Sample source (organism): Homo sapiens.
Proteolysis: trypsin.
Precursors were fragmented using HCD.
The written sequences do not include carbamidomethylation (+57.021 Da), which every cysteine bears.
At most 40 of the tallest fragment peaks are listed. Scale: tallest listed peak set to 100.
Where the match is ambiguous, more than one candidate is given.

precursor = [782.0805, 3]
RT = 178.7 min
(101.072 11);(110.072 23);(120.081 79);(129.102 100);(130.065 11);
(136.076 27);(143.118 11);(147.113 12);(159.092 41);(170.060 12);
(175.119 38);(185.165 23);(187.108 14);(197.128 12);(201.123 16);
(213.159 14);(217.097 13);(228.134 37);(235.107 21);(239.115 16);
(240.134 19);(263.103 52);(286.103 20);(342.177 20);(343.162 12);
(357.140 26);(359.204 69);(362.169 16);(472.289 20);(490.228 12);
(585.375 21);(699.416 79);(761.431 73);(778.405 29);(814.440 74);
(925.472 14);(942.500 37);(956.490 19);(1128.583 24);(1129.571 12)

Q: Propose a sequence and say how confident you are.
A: FDVQLKDLEKWQN(deam)NLLPSR
Match confidence: 0.95

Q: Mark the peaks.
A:
- y6, 699.416
- Imm-F, 120.081
- y7, 814.440
- y3, 359.204
- b2, 263.103
- Imm-W, 159.092
- y1, 175.119
- y8, 942.500
- y4-NH3 2+, 228.134
- y9, 1128.583
- a2, 235.107
- y5, 585.375
- y4, 472.289
- y3-NH3, 342.177
- b3, 362.169
- y8-NH3, 925.472
- b4, 490.228
- int(DVQ), 343.162
- Imm-Q, 101.072

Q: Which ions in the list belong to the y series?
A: y1, y3, y4, y5, y6, y7, y8 and y9.

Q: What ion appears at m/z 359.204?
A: Peak m/z 359.204 -> y3: the last 3 residues (PSR), charge 1+.